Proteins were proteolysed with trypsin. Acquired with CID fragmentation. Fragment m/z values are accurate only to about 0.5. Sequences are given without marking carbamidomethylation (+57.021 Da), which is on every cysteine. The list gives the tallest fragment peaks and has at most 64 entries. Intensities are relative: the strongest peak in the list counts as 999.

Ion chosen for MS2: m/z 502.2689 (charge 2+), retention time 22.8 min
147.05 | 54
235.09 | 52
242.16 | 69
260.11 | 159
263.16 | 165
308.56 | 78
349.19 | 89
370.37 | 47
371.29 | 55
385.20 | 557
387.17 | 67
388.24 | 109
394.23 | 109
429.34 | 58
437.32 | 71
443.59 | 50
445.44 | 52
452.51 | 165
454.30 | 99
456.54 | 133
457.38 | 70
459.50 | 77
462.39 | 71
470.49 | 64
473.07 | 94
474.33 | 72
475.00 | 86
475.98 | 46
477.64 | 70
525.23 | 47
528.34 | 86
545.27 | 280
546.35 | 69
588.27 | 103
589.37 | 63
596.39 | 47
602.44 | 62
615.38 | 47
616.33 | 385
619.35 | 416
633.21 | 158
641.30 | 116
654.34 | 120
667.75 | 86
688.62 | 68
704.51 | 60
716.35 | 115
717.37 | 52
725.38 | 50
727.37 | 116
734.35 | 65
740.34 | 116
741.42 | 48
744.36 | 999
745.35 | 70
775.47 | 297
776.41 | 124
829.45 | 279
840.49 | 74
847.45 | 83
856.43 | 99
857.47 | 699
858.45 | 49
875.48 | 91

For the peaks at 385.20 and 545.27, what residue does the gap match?
With a residue mass of 160.03, cysteine (C) with carbamidomethylation matches the gap of 160.07.

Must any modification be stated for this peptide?
None.

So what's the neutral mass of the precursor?
1002.523 Da, calculated as (m/z − 1.00728) × 2.

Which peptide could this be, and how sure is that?
RLDCAQLK - near certain, 99%

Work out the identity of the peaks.
147.05 = y(1)+ | 260.11 = y(2)+ | 388.24 = y(3)+ | 619.35 = y(5)+ | 734.35 = y(6)+ | 847.45 = y(7)+ | 385.20 = b(3)+ | 545.27 = b(4)+ | 616.33 = b(5)+ | 744.36 = b(6)+ | 857.47 = b(7)+ | 371.29 = y(3)-NH3+ | 727.37 = b(6)-NH3+ | 840.49 = b(7)-NH3+ | 588.27 = a(5)+ | 716.35 = y(6)-H2O+ or a(6)+ | 829.45 = y(7)-H2O+ or a(7)+ | 546.35 = b(4)+ isotope | 745.35 = b(6)+ isotope | 858.45 = b(7)+ isotope

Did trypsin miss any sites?
1 missed, following R1.

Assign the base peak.
The peak at m/z 744.36 belongs to b(6)+, i.e. the first 6 residues (RLDCAQ), charge 1+.